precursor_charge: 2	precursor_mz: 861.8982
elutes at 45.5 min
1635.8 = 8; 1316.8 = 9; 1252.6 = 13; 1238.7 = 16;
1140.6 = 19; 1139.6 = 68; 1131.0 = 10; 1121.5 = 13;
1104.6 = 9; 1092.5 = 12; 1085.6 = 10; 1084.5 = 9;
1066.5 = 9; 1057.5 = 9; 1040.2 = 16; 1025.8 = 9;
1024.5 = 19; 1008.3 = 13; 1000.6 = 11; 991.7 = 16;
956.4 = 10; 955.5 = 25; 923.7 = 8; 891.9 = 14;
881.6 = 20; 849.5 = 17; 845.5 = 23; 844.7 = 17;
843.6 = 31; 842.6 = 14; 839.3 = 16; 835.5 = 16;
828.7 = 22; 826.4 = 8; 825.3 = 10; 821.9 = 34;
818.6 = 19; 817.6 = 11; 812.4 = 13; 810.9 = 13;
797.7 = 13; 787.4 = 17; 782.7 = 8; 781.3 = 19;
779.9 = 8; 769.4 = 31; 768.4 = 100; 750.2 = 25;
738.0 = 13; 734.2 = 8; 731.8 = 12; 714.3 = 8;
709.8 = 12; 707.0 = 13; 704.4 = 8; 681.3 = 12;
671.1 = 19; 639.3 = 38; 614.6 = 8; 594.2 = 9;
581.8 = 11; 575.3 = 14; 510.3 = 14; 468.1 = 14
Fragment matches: 510.3 is y4 | 639.3 is y5 | 681.3 is b6-H2O | 768.4 is y6 | 769.4 is y6 iso1 | 812.4 is y13^2+ | 825.3 is b7-NH3 | 842.6 is b7 | 955.5 is b8 | 956.4 is b8 iso1 | 1024.5 is y8 | 1066.5 is b9-H2O | 1084.5 is b9 | 1121.5 is y9-H2O | 1139.6 is y9 | 1140.6 is y9 iso1 | 1252.6 is y10
Assignment: VNEQIDE[+14.0157]IEEM[+15.9949]TSR (85%) or VNEQID[+14.0157]EIEEM[+15.9949]TSR (5%)
Same sequence; the site is what is uncertain.
Modified residues: methylation on E7 and oxidation on M11 | Chemical formula: C69H115N19O30S | Calculated mass: 1721.7778 Da | Explained intensity: 39% | Bond coverage: 8 of 13 | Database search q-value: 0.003 | Residues the ladder does not order: N2-Q4, M11-R14

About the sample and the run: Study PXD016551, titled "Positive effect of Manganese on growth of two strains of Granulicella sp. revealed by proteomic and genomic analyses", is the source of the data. The sample material stems from Granulicella sp. Experimental condition: strain: WH15; genome: CP042596; material: cells (cytosolic protein extract); time: day 4 of growth; medium: PSYL5 medium. Proteins were digested with trypsin. The measurements used LTQ Orbitrap Velos as the mass spectrometer and CID for fragmentation. Fragments were measured at unit resolution, so match them within 0.5 m/z.